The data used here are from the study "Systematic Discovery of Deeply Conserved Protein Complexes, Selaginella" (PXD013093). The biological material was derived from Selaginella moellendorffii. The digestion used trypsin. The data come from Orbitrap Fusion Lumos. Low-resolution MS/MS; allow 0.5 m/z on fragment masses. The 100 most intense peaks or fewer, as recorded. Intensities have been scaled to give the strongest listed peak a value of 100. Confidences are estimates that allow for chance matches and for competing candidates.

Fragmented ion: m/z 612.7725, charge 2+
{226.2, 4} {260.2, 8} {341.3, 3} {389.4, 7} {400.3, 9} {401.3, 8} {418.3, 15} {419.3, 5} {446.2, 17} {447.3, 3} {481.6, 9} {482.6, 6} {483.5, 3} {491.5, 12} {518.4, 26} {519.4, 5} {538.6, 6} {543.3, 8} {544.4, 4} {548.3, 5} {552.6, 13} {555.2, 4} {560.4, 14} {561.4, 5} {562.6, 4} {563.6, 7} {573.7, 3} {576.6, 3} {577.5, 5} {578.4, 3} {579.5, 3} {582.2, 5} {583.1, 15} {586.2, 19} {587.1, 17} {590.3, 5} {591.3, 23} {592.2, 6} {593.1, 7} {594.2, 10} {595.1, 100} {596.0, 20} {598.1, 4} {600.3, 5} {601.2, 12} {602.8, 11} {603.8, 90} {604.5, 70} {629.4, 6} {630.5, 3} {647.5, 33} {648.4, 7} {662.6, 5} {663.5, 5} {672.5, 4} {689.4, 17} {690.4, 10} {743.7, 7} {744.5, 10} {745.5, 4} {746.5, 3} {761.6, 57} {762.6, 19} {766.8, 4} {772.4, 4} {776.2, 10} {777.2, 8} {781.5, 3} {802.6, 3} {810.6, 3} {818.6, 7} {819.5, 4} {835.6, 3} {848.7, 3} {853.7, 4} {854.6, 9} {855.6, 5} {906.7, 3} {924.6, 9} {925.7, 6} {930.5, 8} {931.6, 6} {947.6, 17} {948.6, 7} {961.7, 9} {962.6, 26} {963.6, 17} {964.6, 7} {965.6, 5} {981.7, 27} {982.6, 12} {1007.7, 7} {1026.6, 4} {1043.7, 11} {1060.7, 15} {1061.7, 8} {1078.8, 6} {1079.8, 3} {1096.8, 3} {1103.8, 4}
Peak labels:
y2 +LK	260.2
y3 +E	389.4
y4 +E	518.4
y5 +E	647.5
y6 +N	761.6
y7 +Y	924.6
y8 +G	981.7
y8++	491.5
y5-H2O	629.4
y6-NH3	744.5
b2-H2O	226.2
b4-H2O	446.2
b5-H2O	560.4
b6-H2O	689.4
b8-H2O	947.6
b9-H2O	1060.7
prec-H2O++	603.8
y4 isotope	519.4
y5 isotope	648.4
y6-NH3 isotope	745.5
y6 isotope	762.6
y7 isotope	925.7
b8-H2O isotope	948.6
y8 isotope	982.6
b9-H2O isotope	1061.7
Peptide: ENGYNEEELK - 0.99
Mods: none; Molecular formula: C51H77N13O22; Calculated mass: 1223.5306 Da; Precursor mass error: -0.1 ppm; Intensity explained: 39%; Backbone bonds with an ion: 7 of 9; Precursor neutral mass: 1223.530 Da